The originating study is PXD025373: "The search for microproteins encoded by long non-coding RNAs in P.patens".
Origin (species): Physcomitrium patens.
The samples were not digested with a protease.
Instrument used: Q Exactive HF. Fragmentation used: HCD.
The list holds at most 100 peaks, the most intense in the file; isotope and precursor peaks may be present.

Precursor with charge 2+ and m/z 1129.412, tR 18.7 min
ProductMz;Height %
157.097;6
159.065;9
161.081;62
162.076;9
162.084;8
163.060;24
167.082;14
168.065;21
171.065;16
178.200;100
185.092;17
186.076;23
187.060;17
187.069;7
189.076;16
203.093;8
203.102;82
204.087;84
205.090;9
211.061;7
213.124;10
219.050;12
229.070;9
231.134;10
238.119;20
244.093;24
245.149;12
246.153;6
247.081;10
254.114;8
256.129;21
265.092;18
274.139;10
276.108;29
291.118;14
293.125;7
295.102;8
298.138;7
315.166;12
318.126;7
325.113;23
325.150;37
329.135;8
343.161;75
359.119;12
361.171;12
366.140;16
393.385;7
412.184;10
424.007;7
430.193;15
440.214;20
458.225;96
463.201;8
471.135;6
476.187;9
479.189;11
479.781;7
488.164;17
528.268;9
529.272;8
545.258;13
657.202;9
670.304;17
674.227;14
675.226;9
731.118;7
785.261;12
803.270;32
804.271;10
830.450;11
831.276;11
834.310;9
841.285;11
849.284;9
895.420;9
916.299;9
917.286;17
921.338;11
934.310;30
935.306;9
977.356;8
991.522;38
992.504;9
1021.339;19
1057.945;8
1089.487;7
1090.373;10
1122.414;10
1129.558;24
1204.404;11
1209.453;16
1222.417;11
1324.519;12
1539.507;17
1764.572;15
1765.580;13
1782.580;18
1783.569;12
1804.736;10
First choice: NEDEGEEMSSNSDDSSSPSASP
Chance of being right: 0.99
Calculated monoisotopic mass: 2256.8084 Da; Explained intensity: 39%; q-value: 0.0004; Protein: Uncharacterized protein (LOC112275912, A0A2K1IJ93); Position in protein: 78-99; Precursor neutral mass: 2256.809 Da; Residues whose order the peaks leave open: N1-E2, G5-E6, S10-N11, S12-D14, S21-P22
Marked peaks:
203.102 y2
274.139 y3
361.171 y4
458.225 y5
545.258 y6
1324.519 y14
244.093 b2
359.119 b3
488.164 b4
674.227 b6
803.270 b7
934.310 b8
1021.339 b9
1222.417 b11
1539.507 b14
185.092 y2-H2O
256.129 y3-H2O
343.161 y4-H2O
440.214 y5-H2O
471.135 b4-NH3
657.202 b6-NH3
785.261 b7-H2O
916.299 b8-H2O
917.286 b8-NH3
1090.373 b10-H2O
1204.404 b11-H2O
1782.580 b17-H2O
675.226 b6 iso1
804.271 b7 iso1
935.306 b8 iso1
1783.569 b17-H2O iso1